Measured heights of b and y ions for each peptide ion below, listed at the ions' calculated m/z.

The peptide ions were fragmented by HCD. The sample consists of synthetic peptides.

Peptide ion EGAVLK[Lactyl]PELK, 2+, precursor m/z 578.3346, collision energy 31
147.113 -> 40 = y1,
187.071 -> 18 = b2,
258.108 -> 30 = b3,
260.197 -> 17 = y2,
357.177 -> 7 = b4,
389.239 -> 4 = y3,
400.250 -> 5 = y6^2+,
486.292 -> 100 = y4,
686.408 -> 63 = y5,
799.492 -> 46 = y6,
896.472 -> 1 = b8,
898.561 -> 8 = y7,
969.598 -> 1 = y8,
1026.619 -> 2 = y9

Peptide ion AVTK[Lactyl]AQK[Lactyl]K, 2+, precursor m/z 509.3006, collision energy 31
147.113 -> 17 = y1,
171.113 -> 61 = b2,
272.160 -> 10 = b3,
347.229 -> 29 = y2,
373.724 -> 8 = y5^2+,
424.248 -> 49 = y6^2+,
472.277 -> 2 = b4,
473.782 -> 5 = y7^2+,
475.287 -> 15 = y3,
543.314 -> 2 = b5,
546.325 -> 84 = y4,
746.441 -> 38 = y5,
847.488 -> 100 = y6,
871.488 -> 1 = b7,
946.557 -> 3 = y7

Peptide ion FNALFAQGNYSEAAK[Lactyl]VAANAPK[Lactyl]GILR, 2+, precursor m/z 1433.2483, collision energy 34
175.119 -> 33 = y1,
262.119 -> 46 = b2,
288.203 -> 9 = y2,
333.156 -> 82 = b3,
446.240 -> 18 = b4,
458.309 -> 17 = y4,
755.477 -> 88 = y6,
826.515 -> 37 = y7,
940.557 -> 38 = y8,
1011.595 -> 43 = y9,
1082.632 -> 100 = y10,
1126.532 -> 9 = b10,
1181.700 -> 49 = y11,
1381.816 -> 35 = y12,
1452.853 -> 37 = y13,
1523.890 -> 25 = y14,
1652.933 -> 13 = y15,
1739.965 -> 29 = y16,
1903.028 -> 11 = y17

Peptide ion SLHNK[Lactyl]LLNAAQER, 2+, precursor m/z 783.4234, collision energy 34
175.119 -> 78 = y1,
201.123 -> 42 = b2,
304.162 -> 10 = y2,
338.182 -> 100 = b3,
452.225 -> 49 = b4,
503.257 -> 21 = y4,
574.294 -> 34 = y5,
652.341 -> 32 = b5,
683.365 -> 24 = y11^2+,
688.337 -> 60 = y6,
765.425 -> 20 = b6,
801.421 -> 71 = y7,
914.505 -> 76 = y8,
1114.621 -> 44 = y9,
1228.664 -> 64 = y10

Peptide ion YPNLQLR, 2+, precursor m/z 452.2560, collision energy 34
175.119 -> 27 = y1,
261.123 -> 6 = b2,
288.203 -> 15 = y2,
370.724 -> 35 = y6^2+,
375.166 -> 2 = b3,
416.262 -> 19 = y3,
529.346 -> 39 = y4,
643.389 -> 100 = y5,
740.441 -> 56 = y6

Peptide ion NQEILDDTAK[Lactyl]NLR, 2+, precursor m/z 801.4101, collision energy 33
175.119 -> 12 = y1,
243.109 -> 58 = b2,
288.203 -> 5 = y2,
372.151 -> 65 = b3,
402.246 -> 9 = y3,
485.235 -> 15 = b4,
598.320 -> 1 = b5,
602.362 -> 8 = y4,
673.399 -> 10 = y5,
774.447 -> 27 = y6,
889.474 -> 29 = y7,
1004.501 -> 64 = y8,
1117.585 -> 100 = y9,
1230.669 -> 47 = y10,
1359.711 -> 42 = y11

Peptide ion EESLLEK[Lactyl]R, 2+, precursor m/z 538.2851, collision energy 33
175.119 -> 25 = y1,
259.092 -> 10 = b2,
309.184 -> 4 = y4^2+,
346.124 -> 4 = b3,
365.727 -> 2 = y5^2+,
375.235 -> 33 = y2,
459.209 -> 1 = b4,
504.278 -> 67 = y3,
617.362 -> 100 = y4,
730.446 -> 22 = y5,
817.478 -> 64 = y6,
946.520 -> 3 = y7

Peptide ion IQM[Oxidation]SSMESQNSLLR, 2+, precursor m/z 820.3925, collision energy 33
175.119 -> 56 = y1,
242.150 -> 100 = b2,
288.203 -> 10 = y2,
389.185 -> 11 = b3,
401.287 -> 17 = y3,
476.217 -> 6 = b4,
488.319 -> 6 = y4,
602.362 -> 20 = y5,
730.421 -> 17 = y6,
817.453 -> 65 = y7,
823.332 -> 6 = b7,
946.495 -> 63 = y8,
1077.536 -> 41 = y9,
1164.568 -> 52 = y10,
1251.600 -> 81 = y11,
1398.635 -> 26 = y12

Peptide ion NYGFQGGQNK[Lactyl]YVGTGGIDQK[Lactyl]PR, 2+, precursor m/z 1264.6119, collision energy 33
175.119 -> 17 = y1,
272.172 -> 26 = y2,
278.114 -> 28 = b2,
335.135 -> 22 = b3,
472.288 -> 9 = y3,
600.346 -> 36 = y4,
715.373 -> 16 = y5,
885.479 -> 9 = y7,
942.500 -> 32 = y8,
1043.548 -> 10 = y9,
1100.569 -> 100 = y10,
1199.638 -> 49 = y11,
1362.701 -> 39 = y12,
1562.817 -> 14 = y13,
1676.860 -> 9 = y14,
1918.962 -> 7 = y17